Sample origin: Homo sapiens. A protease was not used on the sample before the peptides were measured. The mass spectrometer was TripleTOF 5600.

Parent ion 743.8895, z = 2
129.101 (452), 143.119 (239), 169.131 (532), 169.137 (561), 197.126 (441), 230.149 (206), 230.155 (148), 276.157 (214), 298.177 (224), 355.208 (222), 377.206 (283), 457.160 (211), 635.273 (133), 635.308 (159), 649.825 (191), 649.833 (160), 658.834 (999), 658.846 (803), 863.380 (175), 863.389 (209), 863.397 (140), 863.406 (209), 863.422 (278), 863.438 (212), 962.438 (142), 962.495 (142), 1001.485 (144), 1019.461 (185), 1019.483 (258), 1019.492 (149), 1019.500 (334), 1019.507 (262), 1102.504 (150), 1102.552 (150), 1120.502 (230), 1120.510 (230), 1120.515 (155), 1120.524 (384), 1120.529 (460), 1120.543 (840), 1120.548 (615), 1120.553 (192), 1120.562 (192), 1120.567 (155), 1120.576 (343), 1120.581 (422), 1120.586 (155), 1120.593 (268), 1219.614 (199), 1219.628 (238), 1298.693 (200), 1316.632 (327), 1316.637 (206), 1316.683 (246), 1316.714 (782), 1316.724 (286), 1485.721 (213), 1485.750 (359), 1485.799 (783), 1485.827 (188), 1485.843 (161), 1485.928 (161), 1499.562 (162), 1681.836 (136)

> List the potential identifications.
#1 GIPVTGVLDEETKE (confidence 99%)

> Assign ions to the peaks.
{"143.12": "a2", "276.16": "y2", "298.18": "PVT internal", "377.21": "y3", "649.83": "y12-H2O(2+)", "658.83": "y12(2+)", "863.40": "y7", "1001.49": "y9-H2O", "1019.49": "y9", "1120.54": "y10", "1219.61": "y11", "1316.64": "y12"}

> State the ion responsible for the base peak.
m/z: 658.834 | Ion: y12(2+) | Description: the last 12 residues (PVTGVLDEETKE), charge 2+

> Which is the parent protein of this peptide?
Matrix metalloproteinase-15 (MMP15, P51511), residues 91 to 104.

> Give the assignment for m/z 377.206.
The ion at m/z 377.206 is y3, corresponding to the last 3 residues (TKE), charge 1+.

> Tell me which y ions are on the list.
y2, y3, y7, y9, y10, y11 and y12.